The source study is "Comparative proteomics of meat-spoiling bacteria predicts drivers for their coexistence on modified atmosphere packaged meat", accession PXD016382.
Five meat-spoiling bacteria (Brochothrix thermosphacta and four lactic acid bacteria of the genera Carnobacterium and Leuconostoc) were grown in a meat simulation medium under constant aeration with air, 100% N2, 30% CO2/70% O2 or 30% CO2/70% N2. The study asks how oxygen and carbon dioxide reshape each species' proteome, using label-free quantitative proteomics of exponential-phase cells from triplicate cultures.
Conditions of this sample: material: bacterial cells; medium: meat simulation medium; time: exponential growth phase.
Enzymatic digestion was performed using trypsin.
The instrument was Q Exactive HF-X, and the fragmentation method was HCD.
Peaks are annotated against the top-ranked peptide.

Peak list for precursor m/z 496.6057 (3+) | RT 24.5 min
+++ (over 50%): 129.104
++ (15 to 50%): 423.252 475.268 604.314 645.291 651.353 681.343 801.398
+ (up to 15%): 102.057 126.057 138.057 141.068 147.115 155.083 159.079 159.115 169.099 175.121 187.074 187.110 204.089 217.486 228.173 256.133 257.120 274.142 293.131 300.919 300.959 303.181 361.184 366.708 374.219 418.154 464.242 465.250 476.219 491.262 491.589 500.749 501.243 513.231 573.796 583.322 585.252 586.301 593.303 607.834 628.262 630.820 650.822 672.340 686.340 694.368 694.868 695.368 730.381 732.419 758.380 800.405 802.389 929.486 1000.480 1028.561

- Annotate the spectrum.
  - y7, 801.398
- y12++, 651.353
- a2, 159.115
- y13++ 13C, 695.368
- y13++, 694.868
- b2, 187.110
- b3-H2O, 256.133
- y8, 929.486
- y1, 175.121
- b2-H2O, 169.099
- y11++, 607.834
- E immonium, 102.057
- b3, 274.142
- y8++, 465.250
- y6-H2O, 686.340
- y9, 1028.561

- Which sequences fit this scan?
  VSSSVVKPNNEATR 99%
Further peaks fit a co-eluting peptide: KTNADDIKETAAGR (3+, m/z 497.27): y3 303.181, y4 374.219, y5 475.268, y6 604.314, b6 645.291, b7 758.380